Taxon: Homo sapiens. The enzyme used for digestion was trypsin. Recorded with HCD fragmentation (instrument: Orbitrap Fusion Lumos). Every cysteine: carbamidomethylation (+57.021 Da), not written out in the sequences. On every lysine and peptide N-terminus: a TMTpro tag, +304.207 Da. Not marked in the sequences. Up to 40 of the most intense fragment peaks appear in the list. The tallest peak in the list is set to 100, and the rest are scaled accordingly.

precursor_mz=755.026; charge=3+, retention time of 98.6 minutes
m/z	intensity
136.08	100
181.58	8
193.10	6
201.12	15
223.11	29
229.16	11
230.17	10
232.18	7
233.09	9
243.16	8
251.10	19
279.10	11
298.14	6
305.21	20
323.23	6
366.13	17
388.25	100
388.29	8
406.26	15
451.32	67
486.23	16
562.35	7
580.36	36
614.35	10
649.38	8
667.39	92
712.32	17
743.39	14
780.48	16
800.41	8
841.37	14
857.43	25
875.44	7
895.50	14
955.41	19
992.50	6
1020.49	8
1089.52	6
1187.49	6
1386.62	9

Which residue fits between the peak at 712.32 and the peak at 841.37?
Delta = 129.05; match: glutamate (E) (residue mass 129.04).

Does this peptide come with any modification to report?
Yes: phosphorylation on T1.

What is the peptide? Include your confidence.
T(ph)PEEGGYSYDISEK
Probability: 99%

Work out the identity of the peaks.
mz,ion
136.08,Y immonium
201.12,internal IS
223.11,internal YS-28
233.09,internal YS-18
251.10,internal YS
279.10,internal YD
305.21,intact tag
366.13,internal SYD
451.32,y1
486.23,b1
562.35,y2-18
580.36,y2
614.35,b3-98
649.38,y3-18
667.39,y3
712.32,b3
743.39,b4-98
780.48,y4
800.41,b5-98
841.37,b4
857.43,b6-98
895.50,y5
955.41,b6
1020.49,b7-98
1187.49,b8-18

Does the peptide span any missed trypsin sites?
Missed sites: 0.